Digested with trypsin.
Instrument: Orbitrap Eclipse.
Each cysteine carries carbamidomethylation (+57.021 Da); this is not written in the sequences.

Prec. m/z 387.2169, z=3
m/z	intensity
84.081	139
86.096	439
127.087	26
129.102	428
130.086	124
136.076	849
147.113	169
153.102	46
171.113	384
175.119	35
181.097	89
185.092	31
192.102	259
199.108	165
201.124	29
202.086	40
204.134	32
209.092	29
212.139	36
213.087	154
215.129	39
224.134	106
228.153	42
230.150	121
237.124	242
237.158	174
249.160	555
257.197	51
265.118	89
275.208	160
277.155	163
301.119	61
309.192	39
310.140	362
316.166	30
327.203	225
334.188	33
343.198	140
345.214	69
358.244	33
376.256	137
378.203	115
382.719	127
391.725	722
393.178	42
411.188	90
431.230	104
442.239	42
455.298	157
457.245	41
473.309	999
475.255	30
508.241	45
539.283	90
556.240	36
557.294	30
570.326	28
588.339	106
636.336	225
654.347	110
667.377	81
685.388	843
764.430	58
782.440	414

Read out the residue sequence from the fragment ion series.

Precursor record: m/z 387.2169 | charge 3+ | neutral mass 1158.629 Da.

We read the y series from the C-terminus, starting from water plus a proton (19.018):
y1 147.113: +128.095 = K
y2 275.208: +128.095 = K
y3 376.256: +101.048 = T
y4 473.309: +97.053 = P
y5 588.339: +115.030 = D
y6 685.388: +97.049 = P
y7 782.440: +97.052 = P
Interval from the last y ion to the full peptide (MH+): 377.20 = a stretch of undetermined residues

b series from the N-terminal end, starting value H+ (1.007):
b2 277.155: +276.148 = a gap, perhaps L/I + Y
b3 378.203: +101.048 = T
b4 475.255: +97.052 = P

Putting the steps together: [276.148]TPPDPTKK. This is not a full sequence.

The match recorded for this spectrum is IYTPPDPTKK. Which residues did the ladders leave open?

Gap 276.148 -> IY (276.147)
Total: 1158.628 Da calculated, 1158.629 Da from the precursor.

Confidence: very strong, 99%
Marked peaks: 473.309 [y4], 136.076 [immonium Y], 685.388 [y6], 391.725 [y7++], 249.160 [a2], 86.096 [immonium L/I], 129.102 [y1-H2O], 782.440 [y7], 171.113 [int TP-CO], 310.140 [int PPD], 237.124 [int YT-CO], 636.336 [int PPDPTK], 327.203 [int PTK], 237.158 [y4++], 147.113 [y1], 199.108 [int TP], 277.155 [b2], 275.208 [y2], 455.298 [y4-H2O], 213.087 [int PD], 343.198 [y6++], 84.081 [immonium K-NH3], 376.256 [y3], 382.719 [y7-H2O++], 130.086 [y1-NH3], 230.150 [int TK], 378.203 [b3], 588.339 [y5], 411.188 [int TPPD], 539.283 [int PDPTK], 181.097 [int TP-H2O], 265.118 [int YT], 667.377 [y6-H2O], 764.430 [y7-H2O], 257.197 [y2-H2O], 508.241 [int PPDPT], 228.153 [y4-H2O++], 457.245 [b4-H2O], 309.192 [int PTK-H2O], 212.139 [int TK-H2O], 358.244 [y3-H2O], 185.092 [int PD-CO], 475.255 [b4], 570.326 [y5-H2O]